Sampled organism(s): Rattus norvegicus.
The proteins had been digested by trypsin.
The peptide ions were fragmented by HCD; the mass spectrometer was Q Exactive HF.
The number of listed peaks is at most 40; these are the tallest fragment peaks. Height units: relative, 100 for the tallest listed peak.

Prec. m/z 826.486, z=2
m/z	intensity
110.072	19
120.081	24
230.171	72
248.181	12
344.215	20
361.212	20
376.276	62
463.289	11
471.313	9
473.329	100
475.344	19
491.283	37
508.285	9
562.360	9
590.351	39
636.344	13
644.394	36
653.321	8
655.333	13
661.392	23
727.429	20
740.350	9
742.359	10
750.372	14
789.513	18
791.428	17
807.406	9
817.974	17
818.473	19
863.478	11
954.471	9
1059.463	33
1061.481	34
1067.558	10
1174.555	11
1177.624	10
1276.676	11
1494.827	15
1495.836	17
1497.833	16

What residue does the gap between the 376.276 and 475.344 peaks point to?
The gap comes to 99.068. The residue that fits is valine (V), residue mass 99.068.

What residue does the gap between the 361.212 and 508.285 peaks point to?
With a residue mass of 147.068, phenylalanine (F) matches the gap of 147.073.

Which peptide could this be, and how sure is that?
  [+229.1629]-MFQNISNIVK[+229.1629] - confident, 99%

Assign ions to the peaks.
376.276,y1
475.344,y2
789.513,y5
361.212,b1
508.285,b2
636.344,b3
750.372,b4
863.478,b5
1177.624,b8
1276.676,b9
817.974,precursor-NH3++
120.081,Imm-F
230.171,whole tag
818.473,precursor-NH3++ isotope

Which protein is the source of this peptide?
G protein-coupled receptor associated sorting protein 2 (Gprasp2, D4A542), residues 783 to 792.

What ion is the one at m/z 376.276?
The ion y1 accounts for m/z 376.276: the last residue (K), charge 1+.

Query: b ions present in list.
b1, b2, b3, b4, b5, b8 and b9.

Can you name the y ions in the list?
y1, y2 and y5.